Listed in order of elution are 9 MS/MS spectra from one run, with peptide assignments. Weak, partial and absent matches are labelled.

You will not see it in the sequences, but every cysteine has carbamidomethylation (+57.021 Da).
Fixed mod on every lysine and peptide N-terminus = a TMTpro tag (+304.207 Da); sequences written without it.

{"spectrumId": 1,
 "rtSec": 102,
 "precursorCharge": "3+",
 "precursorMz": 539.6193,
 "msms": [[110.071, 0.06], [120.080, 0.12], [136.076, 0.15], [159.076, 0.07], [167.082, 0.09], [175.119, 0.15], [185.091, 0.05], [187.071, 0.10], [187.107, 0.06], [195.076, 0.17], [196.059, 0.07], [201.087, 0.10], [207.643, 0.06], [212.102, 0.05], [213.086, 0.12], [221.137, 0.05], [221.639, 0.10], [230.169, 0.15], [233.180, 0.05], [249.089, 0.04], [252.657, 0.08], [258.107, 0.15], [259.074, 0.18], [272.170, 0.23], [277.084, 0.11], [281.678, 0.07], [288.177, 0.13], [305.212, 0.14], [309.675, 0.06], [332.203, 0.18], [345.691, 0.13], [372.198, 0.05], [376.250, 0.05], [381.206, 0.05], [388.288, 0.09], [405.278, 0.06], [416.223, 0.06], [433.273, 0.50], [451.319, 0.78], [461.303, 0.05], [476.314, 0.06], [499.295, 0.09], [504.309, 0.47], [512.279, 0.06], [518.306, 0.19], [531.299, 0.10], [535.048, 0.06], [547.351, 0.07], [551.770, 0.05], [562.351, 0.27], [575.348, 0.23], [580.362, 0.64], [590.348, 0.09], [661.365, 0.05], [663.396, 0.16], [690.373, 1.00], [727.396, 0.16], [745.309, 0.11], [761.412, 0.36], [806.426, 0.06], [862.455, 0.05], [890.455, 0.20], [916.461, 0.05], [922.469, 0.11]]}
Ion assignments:
AD-CO internal 159.076
AD internal 187.071
AE internal 201.087
EM[Oxidation]-CO internal 249.089
AAD internal 258.107
EM[Oxidation]-H2O internal 259.074
EM[Oxidation] internal 277.084
y2-H2O 2+ 281.678
tag ion 305.212
a1 405.278
b1 433.273
y1 451.319
a2 476.314
b2 504.309
a3 547.351
y2-H2O 562.351
b3 575.348
y2 580.362
y3-CH4SO 663.396
b4 690.373
y3 727.396
b5 761.412
a6 862.455
b6 890.455
Top hit: QAADAEM[Oxidation]EK [confident, 99%]
Mods: oxidation on M7; Elemental formula: C55[13C]14H115N13[15N]4O24S; Intensity explained: 62%; Organism: Homo sapiens; Measured neutral mass: 1615.836 Da

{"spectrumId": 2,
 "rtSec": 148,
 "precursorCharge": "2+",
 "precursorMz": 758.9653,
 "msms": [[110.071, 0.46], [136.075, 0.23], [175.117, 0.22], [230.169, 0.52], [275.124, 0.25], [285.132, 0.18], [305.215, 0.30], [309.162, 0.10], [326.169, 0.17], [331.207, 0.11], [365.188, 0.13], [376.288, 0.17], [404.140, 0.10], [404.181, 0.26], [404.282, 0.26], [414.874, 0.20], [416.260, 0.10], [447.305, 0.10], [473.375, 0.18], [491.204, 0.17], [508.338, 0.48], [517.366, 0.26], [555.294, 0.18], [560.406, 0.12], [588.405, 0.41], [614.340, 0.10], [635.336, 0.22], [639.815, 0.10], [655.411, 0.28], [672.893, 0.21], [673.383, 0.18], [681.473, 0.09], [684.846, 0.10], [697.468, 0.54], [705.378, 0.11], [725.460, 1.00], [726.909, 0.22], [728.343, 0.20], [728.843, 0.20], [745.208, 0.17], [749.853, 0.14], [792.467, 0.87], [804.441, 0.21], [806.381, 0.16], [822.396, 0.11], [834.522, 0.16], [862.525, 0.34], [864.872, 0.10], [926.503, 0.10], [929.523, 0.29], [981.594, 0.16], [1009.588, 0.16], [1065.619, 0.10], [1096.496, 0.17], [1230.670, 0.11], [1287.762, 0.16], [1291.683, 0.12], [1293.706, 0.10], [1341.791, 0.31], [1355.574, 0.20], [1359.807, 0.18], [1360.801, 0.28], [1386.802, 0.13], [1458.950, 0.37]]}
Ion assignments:
H immonium 110.071
tag ion 305.215
y2 508.338
y3 655.411
a4 697.468
b4 725.460
y4 792.467
a5 834.522
b5 862.525
a6 981.594
b6 1009.588
Top hit: AHVLHFGK [likely, 75%]; else another sequence or form [unlikely, 25%]
Measured neutral mass: 1515.916 Da

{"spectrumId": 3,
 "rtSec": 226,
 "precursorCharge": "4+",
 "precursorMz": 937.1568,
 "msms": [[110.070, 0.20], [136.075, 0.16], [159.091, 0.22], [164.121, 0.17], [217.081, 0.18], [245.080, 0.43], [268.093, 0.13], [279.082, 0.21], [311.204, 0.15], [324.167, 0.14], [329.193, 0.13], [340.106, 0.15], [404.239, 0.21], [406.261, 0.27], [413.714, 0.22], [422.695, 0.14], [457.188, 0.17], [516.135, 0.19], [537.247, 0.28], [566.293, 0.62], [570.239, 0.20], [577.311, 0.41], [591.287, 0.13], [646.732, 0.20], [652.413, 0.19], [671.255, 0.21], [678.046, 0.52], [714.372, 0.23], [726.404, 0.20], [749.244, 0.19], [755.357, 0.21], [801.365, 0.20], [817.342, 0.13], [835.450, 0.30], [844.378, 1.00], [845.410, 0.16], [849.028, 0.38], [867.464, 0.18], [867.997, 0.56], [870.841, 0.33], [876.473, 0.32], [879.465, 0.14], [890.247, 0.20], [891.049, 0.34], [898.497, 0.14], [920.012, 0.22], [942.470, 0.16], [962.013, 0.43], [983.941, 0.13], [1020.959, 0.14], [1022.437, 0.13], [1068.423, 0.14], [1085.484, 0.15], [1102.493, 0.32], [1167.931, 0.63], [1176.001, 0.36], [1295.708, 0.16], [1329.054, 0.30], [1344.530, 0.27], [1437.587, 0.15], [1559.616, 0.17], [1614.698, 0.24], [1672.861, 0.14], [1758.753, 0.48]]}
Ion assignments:
H immonium 110.070
Y immonium 136.075
b1 406.261
b2 566.293
y5 577.311
y6 714.372
b4 844.378
y22 3+ 849.028
y8 942.470
y18 2+ 1020.959
y9 1102.493
y23-NH3 2+ 1329.054
b10-H2O 1559.616
Top hit: TCYDIDECSEQPSVCGSHTICNNHPGTFR [probable, 90%]
Mods: only the fixed ones; Elemental formula: C147[13C]7H234N44[15N]2O55S4; Intensity explained: 27%; Organism: Homo sapiens; Measured neutral mass: 3744.598 Da

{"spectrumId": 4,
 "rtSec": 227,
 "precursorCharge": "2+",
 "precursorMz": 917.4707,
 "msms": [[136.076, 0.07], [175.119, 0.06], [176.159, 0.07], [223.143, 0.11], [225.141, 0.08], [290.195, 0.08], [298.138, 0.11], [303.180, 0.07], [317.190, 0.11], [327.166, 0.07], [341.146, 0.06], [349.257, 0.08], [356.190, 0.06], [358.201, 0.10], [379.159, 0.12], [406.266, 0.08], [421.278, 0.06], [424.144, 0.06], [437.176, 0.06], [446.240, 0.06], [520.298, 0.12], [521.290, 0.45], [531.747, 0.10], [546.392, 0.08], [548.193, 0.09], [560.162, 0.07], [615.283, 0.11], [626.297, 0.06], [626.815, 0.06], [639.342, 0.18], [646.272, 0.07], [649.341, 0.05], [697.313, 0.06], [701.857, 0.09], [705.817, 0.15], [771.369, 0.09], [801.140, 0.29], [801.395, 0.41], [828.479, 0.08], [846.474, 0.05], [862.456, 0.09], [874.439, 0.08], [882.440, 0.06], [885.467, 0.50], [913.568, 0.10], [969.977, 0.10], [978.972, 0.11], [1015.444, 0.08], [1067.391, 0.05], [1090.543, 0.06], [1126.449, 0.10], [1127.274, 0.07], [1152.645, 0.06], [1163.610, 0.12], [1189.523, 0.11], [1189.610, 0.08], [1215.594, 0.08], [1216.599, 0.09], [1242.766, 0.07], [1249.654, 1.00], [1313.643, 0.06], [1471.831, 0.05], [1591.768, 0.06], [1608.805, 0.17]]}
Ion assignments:
y1 175.119
y3 317.190
b1 406.266
y4 446.240
b2 521.290
b5 828.479
parent-CH4SO 2+ 885.467
y11 1216.599
y12-CH4SO 1249.654
y12 1313.643
Top hit: TDPPIIEGNM[Oxidation]EAAR [probable, 90%]
Mods: oxidation on M10; Elemental formula: C71[13C]7H129N19[15N]2O27S; Intensity explained: 33%; Organism: Homo sapiens; Measured neutral mass: 1832.927 Da

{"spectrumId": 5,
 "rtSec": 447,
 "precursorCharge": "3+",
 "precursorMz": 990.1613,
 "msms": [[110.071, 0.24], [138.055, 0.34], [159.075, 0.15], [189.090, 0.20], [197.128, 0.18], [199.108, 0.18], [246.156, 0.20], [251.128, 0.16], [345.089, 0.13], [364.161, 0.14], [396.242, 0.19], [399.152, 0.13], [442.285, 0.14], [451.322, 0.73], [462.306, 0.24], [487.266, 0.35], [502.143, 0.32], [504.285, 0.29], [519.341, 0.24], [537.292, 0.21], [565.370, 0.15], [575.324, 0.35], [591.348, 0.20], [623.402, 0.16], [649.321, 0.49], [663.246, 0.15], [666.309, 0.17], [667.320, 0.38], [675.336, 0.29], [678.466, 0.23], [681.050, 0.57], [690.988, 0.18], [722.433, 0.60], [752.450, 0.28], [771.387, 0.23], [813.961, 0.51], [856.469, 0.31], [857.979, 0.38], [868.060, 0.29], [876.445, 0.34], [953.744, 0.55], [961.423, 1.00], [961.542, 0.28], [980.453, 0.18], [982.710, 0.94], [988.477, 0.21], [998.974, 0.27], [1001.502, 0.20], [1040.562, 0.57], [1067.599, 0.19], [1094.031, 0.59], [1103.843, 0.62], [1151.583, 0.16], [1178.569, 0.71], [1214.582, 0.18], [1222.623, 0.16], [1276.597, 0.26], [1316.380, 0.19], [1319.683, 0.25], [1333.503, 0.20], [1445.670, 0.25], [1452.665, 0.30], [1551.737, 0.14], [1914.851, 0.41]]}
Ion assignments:
y1 451.322
a3 591.348
y3 623.402
y4 752.450
b11 1452.665
b12 1551.737
Top hit: EGQELGTADCSVPGDPEGLETAK [possible, 60%]; else another sequence or form [possible, 40%]
Measured neutral mass: 2967.462 Da

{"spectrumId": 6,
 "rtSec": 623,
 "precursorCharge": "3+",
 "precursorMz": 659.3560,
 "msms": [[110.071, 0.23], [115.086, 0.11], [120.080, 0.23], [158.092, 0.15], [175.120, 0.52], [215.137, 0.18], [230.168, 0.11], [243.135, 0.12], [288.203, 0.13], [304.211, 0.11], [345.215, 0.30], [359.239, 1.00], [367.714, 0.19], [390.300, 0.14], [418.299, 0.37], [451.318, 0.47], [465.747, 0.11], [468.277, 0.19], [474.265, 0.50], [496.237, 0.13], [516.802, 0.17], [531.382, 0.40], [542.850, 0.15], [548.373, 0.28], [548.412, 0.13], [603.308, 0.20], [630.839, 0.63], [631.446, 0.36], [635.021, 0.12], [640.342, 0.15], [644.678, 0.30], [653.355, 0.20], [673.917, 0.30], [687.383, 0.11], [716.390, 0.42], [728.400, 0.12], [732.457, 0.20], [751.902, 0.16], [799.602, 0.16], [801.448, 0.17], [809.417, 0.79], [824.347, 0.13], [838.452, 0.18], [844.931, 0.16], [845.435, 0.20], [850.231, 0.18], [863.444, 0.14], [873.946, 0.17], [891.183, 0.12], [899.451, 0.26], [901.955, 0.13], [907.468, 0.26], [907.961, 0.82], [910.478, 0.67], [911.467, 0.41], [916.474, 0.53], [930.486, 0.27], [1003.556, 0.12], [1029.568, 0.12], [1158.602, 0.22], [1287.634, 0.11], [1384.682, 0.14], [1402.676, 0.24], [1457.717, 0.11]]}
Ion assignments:
y1-NH3 158.092
y1 175.120
EL-CO internal 215.137
EL internal 243.135
y2 288.203
b3 2+ 345.215
y3 359.239
a1 390.300
b1 418.299
b5-NH3 2+ 465.747
y4 474.265
y5 603.308
b8 2+ 630.839
parent-H2O 3+ 653.355
b9 2+ 687.383
y6 716.390
b10 2+ 751.902
b4-NH3 801.448
b11 2+ 809.417
b12 2+ 844.931
y7 845.435
y8-NH3 899.451
y8 916.474
b5-NH3 930.486
y9 1029.568
y10 1158.602
y11 1287.634
y12 1402.676
Top hit: LRDEELAELEDALR [confident, 99%]
Mods: only the fixed ones; Elemental formula: C78[13C]7H143N21[15N]2O30; Intensity explained: 50%; Organism: Homo sapiens; Measured neutral mass: 1975.046 Da

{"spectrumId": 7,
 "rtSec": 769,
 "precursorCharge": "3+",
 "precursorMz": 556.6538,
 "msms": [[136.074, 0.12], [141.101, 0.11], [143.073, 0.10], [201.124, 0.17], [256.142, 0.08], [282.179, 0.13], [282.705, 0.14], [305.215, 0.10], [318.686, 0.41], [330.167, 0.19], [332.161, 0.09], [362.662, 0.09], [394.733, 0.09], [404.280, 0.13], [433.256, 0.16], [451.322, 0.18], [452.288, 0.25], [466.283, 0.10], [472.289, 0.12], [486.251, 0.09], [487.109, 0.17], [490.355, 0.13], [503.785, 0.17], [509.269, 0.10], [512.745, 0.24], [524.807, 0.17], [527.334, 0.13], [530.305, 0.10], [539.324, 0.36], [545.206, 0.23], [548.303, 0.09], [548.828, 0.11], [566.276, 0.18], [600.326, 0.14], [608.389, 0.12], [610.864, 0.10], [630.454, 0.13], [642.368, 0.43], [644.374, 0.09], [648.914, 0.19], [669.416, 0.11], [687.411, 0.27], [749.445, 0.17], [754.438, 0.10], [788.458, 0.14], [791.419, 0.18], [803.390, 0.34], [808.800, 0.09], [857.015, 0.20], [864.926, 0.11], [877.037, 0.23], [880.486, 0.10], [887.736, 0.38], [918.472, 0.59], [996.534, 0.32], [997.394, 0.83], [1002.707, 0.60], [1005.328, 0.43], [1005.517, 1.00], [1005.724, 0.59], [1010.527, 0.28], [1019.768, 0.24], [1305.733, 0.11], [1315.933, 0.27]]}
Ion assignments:
tag ion 305.215
y8 2+ 394.733
y5-H2O 527.334
y12-NH3 2+ 600.326
y7 687.411
b4 749.445
y8 788.458
b5 880.486
Top hit: FSPLMTAAVLGTR [probable, 90%]
Mods: only the fixed ones; Elemental formula: C69[13C]7H127N17[15N]2O20S; Intensity explained: 8%; Organism: Homo sapiens; Measured neutral mass: 1666.940 Da

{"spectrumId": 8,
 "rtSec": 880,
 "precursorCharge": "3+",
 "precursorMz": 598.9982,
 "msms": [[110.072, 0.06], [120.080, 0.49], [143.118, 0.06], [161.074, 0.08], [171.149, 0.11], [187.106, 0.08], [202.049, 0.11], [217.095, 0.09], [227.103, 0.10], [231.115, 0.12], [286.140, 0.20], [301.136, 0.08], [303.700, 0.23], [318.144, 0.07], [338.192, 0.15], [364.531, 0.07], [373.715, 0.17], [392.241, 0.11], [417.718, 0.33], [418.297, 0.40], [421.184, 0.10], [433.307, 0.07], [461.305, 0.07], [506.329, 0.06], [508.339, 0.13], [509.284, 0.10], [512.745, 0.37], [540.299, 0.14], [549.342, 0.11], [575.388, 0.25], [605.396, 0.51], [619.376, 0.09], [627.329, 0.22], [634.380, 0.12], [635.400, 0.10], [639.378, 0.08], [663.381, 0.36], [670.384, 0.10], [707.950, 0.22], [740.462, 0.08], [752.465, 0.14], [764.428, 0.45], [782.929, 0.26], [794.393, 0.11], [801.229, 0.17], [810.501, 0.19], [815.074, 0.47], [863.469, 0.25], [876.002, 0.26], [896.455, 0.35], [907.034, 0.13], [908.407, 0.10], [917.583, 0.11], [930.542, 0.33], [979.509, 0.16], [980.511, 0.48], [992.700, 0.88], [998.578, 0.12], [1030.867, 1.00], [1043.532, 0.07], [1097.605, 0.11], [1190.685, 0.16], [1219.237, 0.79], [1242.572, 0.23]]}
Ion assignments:
F immonium 120.080
b1 392.241
y1-H2O 433.307
y2 508.339
b3 634.380
y3 639.378
y4 752.465
b5 896.455
b6 1043.532
Top hit: SEIMMFIMGK [probable, 90%]
Mods: only the fixed ones; Elemental formula: C68[13C]14H137N13[15N]4O20S3; Intensity explained: 11%; Organism: Homo sapiens; Measured neutral mass: 1793.973 Da

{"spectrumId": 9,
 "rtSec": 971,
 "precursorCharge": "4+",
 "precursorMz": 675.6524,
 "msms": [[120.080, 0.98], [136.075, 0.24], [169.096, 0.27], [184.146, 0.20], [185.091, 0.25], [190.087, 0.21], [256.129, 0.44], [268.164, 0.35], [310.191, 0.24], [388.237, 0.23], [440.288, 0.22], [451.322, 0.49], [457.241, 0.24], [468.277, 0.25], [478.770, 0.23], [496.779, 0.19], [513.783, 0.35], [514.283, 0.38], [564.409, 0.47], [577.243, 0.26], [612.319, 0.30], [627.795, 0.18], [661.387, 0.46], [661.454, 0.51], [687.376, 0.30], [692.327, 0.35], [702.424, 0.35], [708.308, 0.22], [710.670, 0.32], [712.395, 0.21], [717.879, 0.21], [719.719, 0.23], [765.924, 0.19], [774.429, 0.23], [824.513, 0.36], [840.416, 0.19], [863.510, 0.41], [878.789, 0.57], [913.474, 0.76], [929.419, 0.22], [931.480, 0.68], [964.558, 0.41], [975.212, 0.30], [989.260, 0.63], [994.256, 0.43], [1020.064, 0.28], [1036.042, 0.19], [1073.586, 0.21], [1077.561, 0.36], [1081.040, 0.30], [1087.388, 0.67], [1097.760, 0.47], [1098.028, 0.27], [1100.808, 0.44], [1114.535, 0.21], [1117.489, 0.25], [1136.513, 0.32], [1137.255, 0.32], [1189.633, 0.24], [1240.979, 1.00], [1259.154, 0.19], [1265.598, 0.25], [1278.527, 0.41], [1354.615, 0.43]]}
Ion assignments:
F immonium 120.080
Y immonium 136.075
SPA internal 256.129
PAV internal 268.164
y1 451.322
y2 564.409
y3 661.454
y5 863.510
b6-H2O 913.474
b6 931.480
Top hit: ATYFGSIVLLSPAVIDSPLK [probable, 90%]
Mods: only the fixed ones; Elemental formula: C115[13C]14H209N23[15N]4O34; Intensity explained: 24%; Organism: Homo sapiens; Measured neutral mass: 2698.580 Da

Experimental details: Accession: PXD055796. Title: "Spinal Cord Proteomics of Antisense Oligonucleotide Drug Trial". This one is from Homo sapiens. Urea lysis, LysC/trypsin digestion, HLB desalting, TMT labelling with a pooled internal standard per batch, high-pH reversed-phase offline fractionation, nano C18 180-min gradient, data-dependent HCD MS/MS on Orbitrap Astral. The sample: run type: fraction series; material: spinal cord tissue; extract: high-pH reversed-phase peptide fraction; fraction: 43. Proteins were proteolysed with trypsin. Note that the data were acquired on Orbitrap Astral with HCD fragmentation.